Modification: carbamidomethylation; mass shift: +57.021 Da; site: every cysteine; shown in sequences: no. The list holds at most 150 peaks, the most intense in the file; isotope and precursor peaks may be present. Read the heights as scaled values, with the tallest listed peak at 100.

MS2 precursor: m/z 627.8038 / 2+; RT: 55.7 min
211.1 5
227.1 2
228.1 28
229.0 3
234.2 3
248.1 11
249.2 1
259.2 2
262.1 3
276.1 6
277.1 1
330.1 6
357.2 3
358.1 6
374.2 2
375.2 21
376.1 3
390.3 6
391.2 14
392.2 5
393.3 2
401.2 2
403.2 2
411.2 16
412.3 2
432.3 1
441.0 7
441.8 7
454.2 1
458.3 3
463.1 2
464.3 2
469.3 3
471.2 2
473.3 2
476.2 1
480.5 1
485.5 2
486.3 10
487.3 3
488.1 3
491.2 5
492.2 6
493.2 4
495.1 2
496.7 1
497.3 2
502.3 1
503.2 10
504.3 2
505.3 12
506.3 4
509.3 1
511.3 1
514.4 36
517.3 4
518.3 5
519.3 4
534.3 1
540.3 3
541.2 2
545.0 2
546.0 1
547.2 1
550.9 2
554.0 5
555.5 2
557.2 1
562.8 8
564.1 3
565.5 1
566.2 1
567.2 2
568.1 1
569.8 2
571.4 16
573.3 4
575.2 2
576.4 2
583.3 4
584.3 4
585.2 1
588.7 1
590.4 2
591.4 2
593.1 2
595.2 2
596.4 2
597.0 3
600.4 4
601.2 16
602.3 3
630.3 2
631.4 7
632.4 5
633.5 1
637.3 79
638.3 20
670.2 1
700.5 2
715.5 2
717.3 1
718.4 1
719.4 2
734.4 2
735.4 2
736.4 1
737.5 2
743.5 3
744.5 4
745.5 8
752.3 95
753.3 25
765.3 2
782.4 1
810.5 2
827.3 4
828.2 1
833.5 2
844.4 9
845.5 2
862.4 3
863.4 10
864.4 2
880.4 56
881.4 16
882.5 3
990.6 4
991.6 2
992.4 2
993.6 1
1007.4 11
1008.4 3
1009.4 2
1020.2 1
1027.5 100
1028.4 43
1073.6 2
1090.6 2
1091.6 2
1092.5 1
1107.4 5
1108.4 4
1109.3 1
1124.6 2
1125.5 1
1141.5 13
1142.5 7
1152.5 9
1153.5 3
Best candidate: INFQDPEYTK - 99%
Formula: C57H83N13O19 | Precursor mass error: +0.2 ppm | Protein's organism: Mesomycoplasma hyopneumoniae
Interpreted peaks:
ion	m/z
b2-NH3	211.1
b2	228.1
y2	248.1
b3-H2O	357.2
b3-NH3	358.1
b3	375.2
b3 iso1	376.1
y3	411.2
y3 iso1	412.3
b4-NH3	486.3
b4-NH3 iso1	487.3
b4	503.2
b4 iso1	504.3
y8-H2O²⁺	505.3
y8²⁺	514.4
y4	540.3
y9²⁺	571.4
b5-NH3	601.2
b5-NH3 iso1	602.3
y5	637.3
y5 iso1	638.3
y6-H2O	734.4
y6	752.3
y6 iso1	753.3
b7-NH3	827.3
b7-NH3 iso1	828.2
b7	844.4
b7 iso1	845.5
y7-H2O	862.4
y7-NH3	863.4
y7-NH3 iso1	864.4
y7	880.4
y7 iso1	881.4
b8	1007.4
b8 iso1	1008.4
y8	1027.5
y8 iso1	1028.4
y9	1141.5
y9 iso1	1142.5

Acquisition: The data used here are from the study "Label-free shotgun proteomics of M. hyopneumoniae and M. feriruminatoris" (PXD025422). Species in the dataset: Mesomycoplasma hyopneumoniae 232 and Mycoplasma feriruminatoris. Recorded for this sample: strain: 232; material: cells; medium: Hayflick medium without glucose with 0.5% sodium pyruvate; time: 48 h growth. enzyme=trypsin. MS/MS on LTQ Orbitrap Velos, fragmentation by CID. Fragment masses are of low resolution, good to about 0.5 m/z.